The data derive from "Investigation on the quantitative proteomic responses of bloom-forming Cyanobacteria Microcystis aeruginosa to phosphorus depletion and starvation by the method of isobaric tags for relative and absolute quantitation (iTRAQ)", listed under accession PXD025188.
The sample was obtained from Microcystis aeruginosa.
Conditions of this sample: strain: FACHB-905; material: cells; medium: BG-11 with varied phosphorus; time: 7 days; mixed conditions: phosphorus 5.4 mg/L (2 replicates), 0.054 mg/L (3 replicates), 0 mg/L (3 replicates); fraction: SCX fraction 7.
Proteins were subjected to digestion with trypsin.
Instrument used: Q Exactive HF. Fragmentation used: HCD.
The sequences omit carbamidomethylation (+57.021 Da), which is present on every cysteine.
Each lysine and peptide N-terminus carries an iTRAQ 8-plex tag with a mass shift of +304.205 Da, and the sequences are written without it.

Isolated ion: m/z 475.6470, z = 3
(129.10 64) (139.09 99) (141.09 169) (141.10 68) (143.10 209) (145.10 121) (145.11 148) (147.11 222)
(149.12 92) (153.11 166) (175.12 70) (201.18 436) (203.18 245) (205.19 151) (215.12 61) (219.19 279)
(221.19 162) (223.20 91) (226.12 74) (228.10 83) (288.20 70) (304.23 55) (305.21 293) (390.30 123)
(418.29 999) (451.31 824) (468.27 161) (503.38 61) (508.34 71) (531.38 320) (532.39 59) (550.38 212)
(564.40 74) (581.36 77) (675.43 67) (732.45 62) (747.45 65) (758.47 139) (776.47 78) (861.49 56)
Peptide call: LLSGTVVK
Estimated confidence: 0.99
Alternative assignments: n/a
PTMs: only the fixed ones | Mass error: -2.2 ppm | Explained intensity: 45% | Order taken from the database: S3-G4
Explained peaks: 451.31 -> y1 +K, 550.38 -> y2 +V, 418.29 -> b1 +L, 531.38 -> b2 +L, 675.43 -> b4 +SG, 776.47 -> b5 +T, 758.47 -> b5-18, 390.30 -> a1, 503.38 -> a2, 305.21 -> intact tag